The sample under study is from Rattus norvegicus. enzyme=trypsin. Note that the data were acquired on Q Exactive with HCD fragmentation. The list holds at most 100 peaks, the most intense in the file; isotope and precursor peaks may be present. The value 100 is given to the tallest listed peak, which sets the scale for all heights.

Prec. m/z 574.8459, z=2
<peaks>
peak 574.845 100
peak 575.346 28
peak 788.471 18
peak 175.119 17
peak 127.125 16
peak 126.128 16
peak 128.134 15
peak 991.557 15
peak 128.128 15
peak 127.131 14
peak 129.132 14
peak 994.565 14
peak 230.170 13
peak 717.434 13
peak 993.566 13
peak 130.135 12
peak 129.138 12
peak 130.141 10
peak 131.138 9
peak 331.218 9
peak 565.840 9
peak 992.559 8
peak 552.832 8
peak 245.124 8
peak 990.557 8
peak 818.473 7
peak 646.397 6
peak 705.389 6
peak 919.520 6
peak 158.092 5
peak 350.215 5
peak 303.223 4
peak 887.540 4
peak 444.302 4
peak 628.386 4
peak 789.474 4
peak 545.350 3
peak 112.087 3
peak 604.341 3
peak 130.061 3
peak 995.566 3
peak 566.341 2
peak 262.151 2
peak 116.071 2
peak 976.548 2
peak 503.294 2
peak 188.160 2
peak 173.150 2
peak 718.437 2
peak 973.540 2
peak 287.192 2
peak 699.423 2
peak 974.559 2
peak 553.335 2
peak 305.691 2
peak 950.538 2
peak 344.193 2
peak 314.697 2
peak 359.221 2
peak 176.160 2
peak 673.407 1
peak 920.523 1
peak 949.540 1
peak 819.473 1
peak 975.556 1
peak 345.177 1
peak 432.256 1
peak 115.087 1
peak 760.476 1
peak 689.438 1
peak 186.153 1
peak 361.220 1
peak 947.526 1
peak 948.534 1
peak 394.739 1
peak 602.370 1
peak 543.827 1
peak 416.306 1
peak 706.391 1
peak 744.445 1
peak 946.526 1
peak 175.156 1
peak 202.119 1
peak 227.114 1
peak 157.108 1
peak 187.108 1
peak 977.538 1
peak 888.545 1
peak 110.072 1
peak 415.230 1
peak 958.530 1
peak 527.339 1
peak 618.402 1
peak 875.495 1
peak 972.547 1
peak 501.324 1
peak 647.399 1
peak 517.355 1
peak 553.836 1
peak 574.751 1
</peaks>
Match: (+229.16)-TLTTAAVSR
Match probability: 99%
Mods: a TMT 6/10/11-plex tag on the N-terminus | Calculated monoisotopic mass: 1147.6764 Da | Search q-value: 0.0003 | Neutral mass: 1147.677 Da | Residues whose order the peaks leave open: none
Assigned peaks: 175.119 y1, 262.151 y2, 361.220 y3, 432.256 y4, 503.294 y5, 604.341 y6, 705.389 y7, 818.473 y8, 331.218 b1, 444.302 b2, 545.350 b3, 646.397 b4, 717.434 b5, 788.471 b6, 887.540 b7, 157.108 y1-H2O, 158.092 y1-NH3, 245.124 y2-NH3, 344.193 y3-NH3, 415.230 y4-NH3, 527.339 b3-H2O, 628.386 b4-H2O, 699.423 b5-H2O, 303.223 a1, 416.306 a2, 517.355 a3, 618.402 a4, 689.438 a5, 760.476 a6, 565.840 precursor-H2O(2+), 574.845 precursor(2+), 187.108 int(VS), 345.177 int(TTAA), 112.087 imm. R-NH3, 230.170 intact tag, 126.128 tag reporter, 127.125 tag reporter, 127.131 tag reporter, 128.128 tag reporter, 128.134 tag reporter, 129.132 tag reporter, 129.138 tag reporter, 130.135 tag reporter, 130.141 tag reporter, 131.138 tag reporter, 566.341 precursor-H2O(2+)+i, 575.346 precursor(2+)+i, 647.399 b4+i, 706.391 y7+i, 718.437 b5+i, 789.474 b6+i, 819.473 y8+i, 888.545 b7+i